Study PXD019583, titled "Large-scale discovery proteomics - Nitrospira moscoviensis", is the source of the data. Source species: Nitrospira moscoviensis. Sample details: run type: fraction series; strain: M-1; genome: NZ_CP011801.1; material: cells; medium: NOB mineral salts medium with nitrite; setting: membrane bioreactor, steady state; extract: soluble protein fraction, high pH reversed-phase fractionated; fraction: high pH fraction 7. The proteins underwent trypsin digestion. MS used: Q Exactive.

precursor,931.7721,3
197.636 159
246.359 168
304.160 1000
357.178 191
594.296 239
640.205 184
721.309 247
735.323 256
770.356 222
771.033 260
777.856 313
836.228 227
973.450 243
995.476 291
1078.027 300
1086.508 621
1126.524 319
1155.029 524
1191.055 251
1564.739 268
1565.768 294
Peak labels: 304.160 -> y2 +ER, 735.323 -> y6, 995.476 -> y8 +FI, 1126.524 -> y9 +M, 1086.508 -> y18^2, 1155.029 -> y19^2 +H, 721.309 -> b13^2, 777.856 -> b14^2 +I, 973.450 -> b17^2 +IMF
Peptide call: GVEQAHSC(+57.02)FGRPDIIMFISTQDER
Reliability: probable, 90%
Also possible: -
Modifications: carbamidomethylation on C8; Precursor error: -2.3 ppm; Backbone bonds with an ion: 9 of 23; Source protein: Putative Regulator protein, AsnC family (NITMOv2_2239, A0A0K2GCH1); Location: 28-51; Organism: Nitrospira moscoviensis; Precursor neutral mass: 2792.294 Da; Stretches of unproven order: G1-A5, S7-D13, S19-D22, E23-R24